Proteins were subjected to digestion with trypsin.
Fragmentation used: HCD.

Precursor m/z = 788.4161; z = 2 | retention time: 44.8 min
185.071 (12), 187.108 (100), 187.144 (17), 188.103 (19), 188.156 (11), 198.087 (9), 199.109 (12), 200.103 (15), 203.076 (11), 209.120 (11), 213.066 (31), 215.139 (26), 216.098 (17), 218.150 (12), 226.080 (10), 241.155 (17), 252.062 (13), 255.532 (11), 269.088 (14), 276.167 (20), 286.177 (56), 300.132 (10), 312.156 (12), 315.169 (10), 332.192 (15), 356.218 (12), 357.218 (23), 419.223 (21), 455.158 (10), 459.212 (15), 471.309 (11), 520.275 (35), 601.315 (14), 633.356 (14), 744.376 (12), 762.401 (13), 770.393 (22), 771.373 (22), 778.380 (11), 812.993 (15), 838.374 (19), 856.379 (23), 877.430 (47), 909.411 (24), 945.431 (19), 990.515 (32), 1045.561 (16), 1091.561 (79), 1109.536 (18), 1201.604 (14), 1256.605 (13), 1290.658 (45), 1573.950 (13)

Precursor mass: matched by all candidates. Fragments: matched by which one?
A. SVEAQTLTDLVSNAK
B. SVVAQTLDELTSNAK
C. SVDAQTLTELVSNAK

(B)

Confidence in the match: 99%
Peak labels:
187.11	b2
1091.56	y10
286.18	b3
877.43	y8
1290.66	y12
520.28	y5
990.52	y9
215.14	internal-TL
357.22	b4
419.22	y4
187.14	internal-TL-CO
200.10	internal-AQ
459.21	internal-TLDE
332.19	y3
601.32	y11-H2O^2
1201.60	y11-H2O
633.36	y6
762.40	y7
218.15	y2
315.17	y3-NH3